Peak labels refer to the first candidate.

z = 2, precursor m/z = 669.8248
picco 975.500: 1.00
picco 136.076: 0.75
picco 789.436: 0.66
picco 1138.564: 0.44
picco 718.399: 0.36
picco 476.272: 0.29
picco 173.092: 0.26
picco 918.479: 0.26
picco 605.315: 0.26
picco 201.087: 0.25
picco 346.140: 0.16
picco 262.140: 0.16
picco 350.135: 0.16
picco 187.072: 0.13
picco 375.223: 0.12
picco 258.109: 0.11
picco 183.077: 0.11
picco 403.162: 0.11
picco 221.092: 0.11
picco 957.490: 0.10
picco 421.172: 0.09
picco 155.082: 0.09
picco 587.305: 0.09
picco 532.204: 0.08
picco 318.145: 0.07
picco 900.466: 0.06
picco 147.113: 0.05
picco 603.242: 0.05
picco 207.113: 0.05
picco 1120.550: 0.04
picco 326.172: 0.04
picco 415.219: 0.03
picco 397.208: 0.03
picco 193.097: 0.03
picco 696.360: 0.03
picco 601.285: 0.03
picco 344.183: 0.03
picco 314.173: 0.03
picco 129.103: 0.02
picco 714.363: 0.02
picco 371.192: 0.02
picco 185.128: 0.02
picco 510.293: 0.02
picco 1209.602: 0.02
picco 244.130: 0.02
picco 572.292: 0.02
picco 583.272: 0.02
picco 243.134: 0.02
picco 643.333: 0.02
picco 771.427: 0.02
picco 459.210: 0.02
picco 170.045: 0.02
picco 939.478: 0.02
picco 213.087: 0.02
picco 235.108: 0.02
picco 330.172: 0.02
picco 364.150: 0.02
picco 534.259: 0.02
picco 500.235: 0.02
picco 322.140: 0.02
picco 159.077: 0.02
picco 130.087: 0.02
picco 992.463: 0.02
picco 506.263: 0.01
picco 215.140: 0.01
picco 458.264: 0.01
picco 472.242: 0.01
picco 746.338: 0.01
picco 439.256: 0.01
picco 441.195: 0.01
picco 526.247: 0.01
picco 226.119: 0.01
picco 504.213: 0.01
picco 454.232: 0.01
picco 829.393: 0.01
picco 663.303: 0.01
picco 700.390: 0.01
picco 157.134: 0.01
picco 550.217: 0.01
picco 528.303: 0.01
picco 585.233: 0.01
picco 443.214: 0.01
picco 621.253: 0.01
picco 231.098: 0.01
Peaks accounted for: y1+ +K (147.113), y2+ +D (262.140), y3+ +L (375.223), y4+ +T (476.272), y5+ +E (605.315), y6+ +L (718.399), y7+ +A (789.436), y8+ +E (918.479), y9+ +G (975.500), y10+ +Y (1138.564), y11+ +A (1209.602), b2+ +EA (201.087), b3+ +Y (364.150), b4+ +G (421.172), b5+ +E (550.217), b6+ +A (621.253), y1-H2O+ (129.103), y1-NH3+ (130.087), y2-H2O+ (244.130), y4-H2O+ (458.264), y5-H2O+ (587.305), y6-H2O+ (700.390), y7-H2O+ (771.427), y8-H2O+ (900.466), y9-H2O+ (957.490), y10-H2O+ (1120.550), b2-H2O+ (183.077), b3-H2O+ (346.140), b4-H2O+ (403.162), b5-H2O+ (532.204), b6-H2O+ (603.242), a2+ (173.092), internal AL-CO (157.134), internal GE-CO (159.077), internal AL (185.128), internal GE (187.072), internal YG-CO (193.097), internal AY-CO (207.113), internal ET-H2O (213.087), internal TL (215.140), internal YG (221.092), internal ET (231.098), internal AY (235.108), internal LE (243.134), internal GEA (258.109), internal EAL (314.173), internal LET-H2O (326.172), internal LET (344.183), internal YGE (350.135), internal GEAL (371.192), internal ALET (415.219), internal EALE (443.214), internal ETLD (459.210), imm. Y (136.076)
Shortlist:
#1 EAYGEALETLDK | 99%
Elemental formula: C58H91N13O23 | Theoretical neutral mass: 1337.6351 Da | Matched intensity: 92% | Bonds covered: 11 of 11 | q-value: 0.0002

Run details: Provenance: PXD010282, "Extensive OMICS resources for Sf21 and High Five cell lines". Species listed for the study: Spodoptera frugiperda and Trichoplusia ni. Recorded for this sample: strain: High Five; material: cells; extract: tryptic peptides, high pH reversed-phase prefractionated; method: MaxQuant Andromeda peak list, HCD FTMS. Digestion protease: trypsin. Charge deconvolution was applied to those fragments whose charge was readable.